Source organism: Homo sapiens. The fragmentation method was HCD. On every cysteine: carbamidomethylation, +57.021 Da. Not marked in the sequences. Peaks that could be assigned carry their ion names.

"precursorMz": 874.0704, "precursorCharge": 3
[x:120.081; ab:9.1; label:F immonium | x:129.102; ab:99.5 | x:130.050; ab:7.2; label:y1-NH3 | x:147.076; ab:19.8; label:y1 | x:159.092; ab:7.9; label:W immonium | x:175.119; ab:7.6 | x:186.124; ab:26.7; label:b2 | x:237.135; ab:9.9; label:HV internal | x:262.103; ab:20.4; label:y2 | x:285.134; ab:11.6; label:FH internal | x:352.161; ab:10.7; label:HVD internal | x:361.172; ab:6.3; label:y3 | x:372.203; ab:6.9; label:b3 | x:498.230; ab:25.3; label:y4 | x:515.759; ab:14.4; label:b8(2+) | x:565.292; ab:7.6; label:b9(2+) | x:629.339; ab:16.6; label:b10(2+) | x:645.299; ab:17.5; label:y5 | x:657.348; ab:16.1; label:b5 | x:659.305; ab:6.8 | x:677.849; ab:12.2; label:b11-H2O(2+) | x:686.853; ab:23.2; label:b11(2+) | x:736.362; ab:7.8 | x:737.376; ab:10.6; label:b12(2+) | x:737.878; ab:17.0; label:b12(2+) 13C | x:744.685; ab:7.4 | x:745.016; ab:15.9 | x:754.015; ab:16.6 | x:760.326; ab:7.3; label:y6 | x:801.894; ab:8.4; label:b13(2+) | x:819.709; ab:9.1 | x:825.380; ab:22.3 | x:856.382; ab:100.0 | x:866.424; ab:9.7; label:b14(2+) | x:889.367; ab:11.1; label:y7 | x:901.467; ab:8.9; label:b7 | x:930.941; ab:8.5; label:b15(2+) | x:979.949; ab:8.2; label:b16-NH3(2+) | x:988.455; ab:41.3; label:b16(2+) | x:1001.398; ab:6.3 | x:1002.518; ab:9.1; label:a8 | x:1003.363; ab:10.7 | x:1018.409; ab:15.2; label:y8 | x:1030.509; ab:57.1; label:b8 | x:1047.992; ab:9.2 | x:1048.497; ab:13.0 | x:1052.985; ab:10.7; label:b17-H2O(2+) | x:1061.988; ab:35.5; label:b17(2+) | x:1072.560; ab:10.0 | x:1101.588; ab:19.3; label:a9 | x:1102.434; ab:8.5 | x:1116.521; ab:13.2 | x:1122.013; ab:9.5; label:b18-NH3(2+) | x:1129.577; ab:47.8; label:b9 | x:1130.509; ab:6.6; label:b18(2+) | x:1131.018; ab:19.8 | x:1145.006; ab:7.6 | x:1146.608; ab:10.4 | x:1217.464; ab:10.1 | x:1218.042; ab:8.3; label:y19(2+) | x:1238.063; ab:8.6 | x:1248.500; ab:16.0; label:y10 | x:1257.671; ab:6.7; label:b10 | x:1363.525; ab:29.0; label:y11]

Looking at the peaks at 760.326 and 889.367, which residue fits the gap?
Peak-to-peak difference 129.041; matches glutamate (E), residue mass 129.043.

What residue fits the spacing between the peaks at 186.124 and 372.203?
Subtraction gives 186.079, which matches the residue mass of tryptophan (W) (186.079).

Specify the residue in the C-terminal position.
That is glutamine (Q).

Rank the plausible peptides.
GKWERPFEVKDTEEEDFHVDQ (confident)

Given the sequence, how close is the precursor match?
The computed m/z is 874.0699; the error is therefore +0.6 ppm.

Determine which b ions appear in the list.
b2, b3, b5, b7, b8, b9, b10, b11, b12, b13, b14, b15, b16, b17 and b18.